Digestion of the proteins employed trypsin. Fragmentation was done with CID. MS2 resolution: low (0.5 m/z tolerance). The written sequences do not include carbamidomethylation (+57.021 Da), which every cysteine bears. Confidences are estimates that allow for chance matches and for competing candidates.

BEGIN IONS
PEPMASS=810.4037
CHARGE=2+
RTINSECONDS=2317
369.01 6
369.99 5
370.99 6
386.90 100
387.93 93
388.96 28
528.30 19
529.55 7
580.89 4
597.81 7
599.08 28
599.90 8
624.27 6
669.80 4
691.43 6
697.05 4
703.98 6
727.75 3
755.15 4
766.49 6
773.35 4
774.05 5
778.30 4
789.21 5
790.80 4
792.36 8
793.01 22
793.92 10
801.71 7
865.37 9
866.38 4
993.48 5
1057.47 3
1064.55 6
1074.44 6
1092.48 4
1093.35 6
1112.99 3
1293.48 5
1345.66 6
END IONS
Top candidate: LNVNDAQSSYPGVQK (90%)
Modified residues: none
Calculated monoisotopic mass: 1618.7951 Da
Precursor error: -1.4 ppm
Intensity explained: 15%
Cleavages seen: 8 of 14
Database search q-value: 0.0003
Residues whose order the peaks leave open: L1-N2, N4-A6, P11-V13, Q14-K15
Interpreted peaks: y5 at 528.30, y6 at 691.43, y7 at 778.30, y8 at 865.37, y9 at 993.48, y12 at 1293.48, y13^2 at 697.05, b10 at 1092.48, b13 at 1345.66, b10-18 at 1074.44, y8 M+1 at 866.38